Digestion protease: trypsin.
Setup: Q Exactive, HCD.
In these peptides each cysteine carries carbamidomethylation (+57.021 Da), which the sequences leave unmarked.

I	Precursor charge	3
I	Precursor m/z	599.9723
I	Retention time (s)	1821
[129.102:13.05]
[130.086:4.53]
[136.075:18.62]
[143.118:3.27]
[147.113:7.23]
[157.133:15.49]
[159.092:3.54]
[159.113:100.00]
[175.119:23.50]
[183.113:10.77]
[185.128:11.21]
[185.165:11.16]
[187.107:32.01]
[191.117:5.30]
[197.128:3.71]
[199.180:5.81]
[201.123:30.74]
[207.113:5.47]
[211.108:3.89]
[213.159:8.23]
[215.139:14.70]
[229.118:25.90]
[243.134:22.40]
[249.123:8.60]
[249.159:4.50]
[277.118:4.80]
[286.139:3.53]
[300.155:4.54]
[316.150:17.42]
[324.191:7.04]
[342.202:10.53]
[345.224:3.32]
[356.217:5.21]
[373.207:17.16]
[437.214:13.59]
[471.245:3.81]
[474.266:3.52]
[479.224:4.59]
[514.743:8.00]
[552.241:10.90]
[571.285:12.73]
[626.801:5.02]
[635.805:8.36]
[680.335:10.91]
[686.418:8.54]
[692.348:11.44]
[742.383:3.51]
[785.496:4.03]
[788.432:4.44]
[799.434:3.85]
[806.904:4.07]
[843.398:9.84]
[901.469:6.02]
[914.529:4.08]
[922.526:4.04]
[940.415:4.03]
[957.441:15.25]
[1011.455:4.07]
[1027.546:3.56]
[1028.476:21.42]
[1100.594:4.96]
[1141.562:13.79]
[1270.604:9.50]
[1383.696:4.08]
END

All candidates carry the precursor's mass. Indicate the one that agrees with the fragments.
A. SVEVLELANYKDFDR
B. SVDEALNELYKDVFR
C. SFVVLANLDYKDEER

(A)

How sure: secure
Peak assignments:
m/z 136.075: imm Y
m/z 157.133: int. LA-28
m/z 159.113: a2
m/z 175.119: y1
m/z 185.128: int. LA
m/z 185.165: int. VL-28
m/z 187.107: b2
m/z 201.123: int. VE-28
m/z 211.108: int. VE-18
m/z 213.159: int. VL
m/z 215.139: int. LE-28
m/z 229.118: int. VE
m/z 243.134: int. LE
m/z 316.150: b3
m/z 324.191: int. EVL-18
m/z 342.202: int. EVL
m/z 356.217: int. LEL
m/z 437.214: y3
m/z 471.245: int. EVLE
m/z 479.224: y7^2+
m/z 514.743: y8^2+
m/z 552.241: y4
m/z 571.285: y9^2+
m/z 626.801: y10-18^2+
m/z 635.805: y10^2+
m/z 680.335: y5
m/z 692.348: y11^2+
m/z 843.398: y6
m/z 940.415: y7-17
m/z 957.441: y7
m/z 1011.455: y8-17
m/z 1028.476: y8
m/z 1141.562: y9
m/z 1270.604: y10
m/z 1383.696: y11